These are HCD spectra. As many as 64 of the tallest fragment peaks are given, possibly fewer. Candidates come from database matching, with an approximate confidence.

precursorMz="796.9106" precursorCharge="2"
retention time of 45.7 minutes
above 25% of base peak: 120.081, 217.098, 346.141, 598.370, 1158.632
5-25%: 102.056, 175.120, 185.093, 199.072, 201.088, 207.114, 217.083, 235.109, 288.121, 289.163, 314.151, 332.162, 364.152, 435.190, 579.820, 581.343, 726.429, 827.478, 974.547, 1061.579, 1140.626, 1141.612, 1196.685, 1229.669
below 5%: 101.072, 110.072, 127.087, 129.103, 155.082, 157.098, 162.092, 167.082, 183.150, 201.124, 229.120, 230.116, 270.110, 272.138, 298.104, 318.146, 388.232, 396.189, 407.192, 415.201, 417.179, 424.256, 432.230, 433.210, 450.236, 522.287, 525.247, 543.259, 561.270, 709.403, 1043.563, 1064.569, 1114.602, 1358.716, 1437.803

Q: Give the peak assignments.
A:
175.120  y1
289.163  y2
388.232  y3
598.370  y5
726.429  y6
827.478  y7
974.547  y8
1061.579  y9
1158.632  y10
579.820  y10²⁺
1229.669  y11
1358.716  y12
235.109  b2
364.152  b3
435.190  b4
272.138  y2-NH3
581.343  y5-NH3
709.403  y6-NH3
1043.563  y9-H2O
522.287  y9-H2O²⁺
1140.626  y10-H2O
1141.612  y10-NH3
217.098  b2-H2O
346.141  b3-H2O
417.179  b4-H2O
207.114  a2
407.192  a4
157.098  PS-CO internal
167.082  PS-H2O internal
185.093  PS internal
199.072  SE-H2O internal
201.088  EA internal
217.083  SE internal
230.116  TQ internal
270.110  SEA-H2O internal
288.121  SEA internal
314.151  PSF-H2O internal
332.162  PSF internal
424.256  PLVN internal
433.210  PSFT internal
561.270  PSFTQ internal
101.072  Imm-Q
102.056  Imm-E
120.081  Imm-F

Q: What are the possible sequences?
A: FSEAPSFTQPLVNR (high)

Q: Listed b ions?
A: b2, b3 and b4.